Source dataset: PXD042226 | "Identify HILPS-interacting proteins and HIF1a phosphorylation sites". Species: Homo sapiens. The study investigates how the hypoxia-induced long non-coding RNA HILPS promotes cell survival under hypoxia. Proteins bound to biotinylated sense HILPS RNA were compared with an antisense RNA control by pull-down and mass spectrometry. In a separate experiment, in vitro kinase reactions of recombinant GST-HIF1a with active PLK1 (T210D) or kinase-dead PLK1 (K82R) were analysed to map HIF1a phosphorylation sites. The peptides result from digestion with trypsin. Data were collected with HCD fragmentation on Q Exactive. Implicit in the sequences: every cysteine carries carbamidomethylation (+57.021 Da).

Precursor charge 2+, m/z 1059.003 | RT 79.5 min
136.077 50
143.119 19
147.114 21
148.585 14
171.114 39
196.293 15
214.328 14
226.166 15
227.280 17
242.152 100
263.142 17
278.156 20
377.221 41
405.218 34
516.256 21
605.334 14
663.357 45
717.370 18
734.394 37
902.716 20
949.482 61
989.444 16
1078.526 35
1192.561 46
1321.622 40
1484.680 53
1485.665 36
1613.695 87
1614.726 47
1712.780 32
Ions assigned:
y1: 147.114
y2: 278.156
y3: 377.221
y6: 663.357
y7: 734.394
y9: 949.482
y10: 1078.526
y11: 1192.561
y12: 1321.622
y13: 1484.680
y14: 1613.695
y15: 1712.780
b2: 171.114
b3: 242.152
b4: 405.218
y7-NH3: 717.370
a2: 143.119
internal YV: 263.142
immonium Y: 136.077
Best hit: GLAYVEYENESQASQAVMK (confidence 99%)
Modified residues: none; Matched intensity: 78%; Backbone bonds with an ion: 14 of 18; Taxon: Homo sapiens; Precursor neutral mass: 2115.991 Da